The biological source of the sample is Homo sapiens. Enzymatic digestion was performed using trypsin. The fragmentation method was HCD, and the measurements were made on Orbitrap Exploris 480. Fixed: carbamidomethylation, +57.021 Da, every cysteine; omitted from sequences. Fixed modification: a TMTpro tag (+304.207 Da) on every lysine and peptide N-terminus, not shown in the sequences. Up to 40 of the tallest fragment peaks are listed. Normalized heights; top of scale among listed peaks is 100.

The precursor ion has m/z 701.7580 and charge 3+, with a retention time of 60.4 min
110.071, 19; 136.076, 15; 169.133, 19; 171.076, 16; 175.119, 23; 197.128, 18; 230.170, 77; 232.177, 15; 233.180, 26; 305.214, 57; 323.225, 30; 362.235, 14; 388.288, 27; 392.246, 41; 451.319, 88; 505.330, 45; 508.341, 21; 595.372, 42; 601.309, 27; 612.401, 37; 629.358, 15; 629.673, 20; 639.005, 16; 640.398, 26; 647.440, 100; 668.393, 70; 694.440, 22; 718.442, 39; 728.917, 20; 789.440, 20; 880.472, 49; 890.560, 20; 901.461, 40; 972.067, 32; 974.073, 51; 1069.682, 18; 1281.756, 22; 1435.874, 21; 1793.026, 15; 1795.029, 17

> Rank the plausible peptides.
1. SLYPDGSKPVK, probability 99%

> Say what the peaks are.
m/z 136.076: immonium Y
m/z 169.133: PV-CO internal
m/z 197.128: PV internal
m/z 305.214: whole tag
m/z 392.246: b1+
m/z 451.319: y1+
m/z 505.330: b2+
m/z 612.401: y6++
m/z 640.398: a3+
m/z 647.440: y3+
m/z 668.393: b3+
m/z 718.442: y8++
m/z 728.917: b8++
m/z 789.440: PDGSK internal
m/z 880.472: b5+
m/z 1435.874: y8+

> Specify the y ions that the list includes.
y1, y3, y6 and y8.